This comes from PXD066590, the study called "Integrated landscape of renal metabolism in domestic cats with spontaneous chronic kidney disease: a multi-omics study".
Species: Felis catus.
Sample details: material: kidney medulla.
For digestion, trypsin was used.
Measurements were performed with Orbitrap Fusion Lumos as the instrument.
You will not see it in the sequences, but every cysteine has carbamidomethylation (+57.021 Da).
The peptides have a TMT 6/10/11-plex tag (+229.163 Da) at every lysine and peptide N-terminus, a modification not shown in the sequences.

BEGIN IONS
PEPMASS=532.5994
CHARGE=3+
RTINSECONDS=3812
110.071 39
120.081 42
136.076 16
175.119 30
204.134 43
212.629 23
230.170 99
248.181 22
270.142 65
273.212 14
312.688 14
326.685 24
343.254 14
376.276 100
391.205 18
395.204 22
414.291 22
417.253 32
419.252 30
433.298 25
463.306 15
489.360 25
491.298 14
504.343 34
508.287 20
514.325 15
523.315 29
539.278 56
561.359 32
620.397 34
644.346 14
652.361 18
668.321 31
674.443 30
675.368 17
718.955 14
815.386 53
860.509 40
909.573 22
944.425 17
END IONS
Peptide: GHDLEFCLYGR
Certainty: secure, 99%
Modified residues: only the fixed ones; Chemical formula: C68[13C]4H107N18[15N]O20S; Calculated monoisotopic mass: 1594.7765 Da; Error: -0.1 ppm; Matched intensity: 47%; Bond coverage: 8 of 10; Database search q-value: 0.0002; Measured neutral mass: 1594.776 Da
Identified fragments: 230.17 cleaved tag | 270.14 b3 2+ | 539.28 b3 | 815.39 y6 | 120.08 imm F | 110.07 imm H | 668.32 y5 | 175.12 y1 | 326.69 b4 2+ | 212.63 b2 2+ | 395.20 y3 | 508.29 y4 | 652.36 b4 | 391.21 b5 2+ | 944.43 y7 | 136.08 imm Y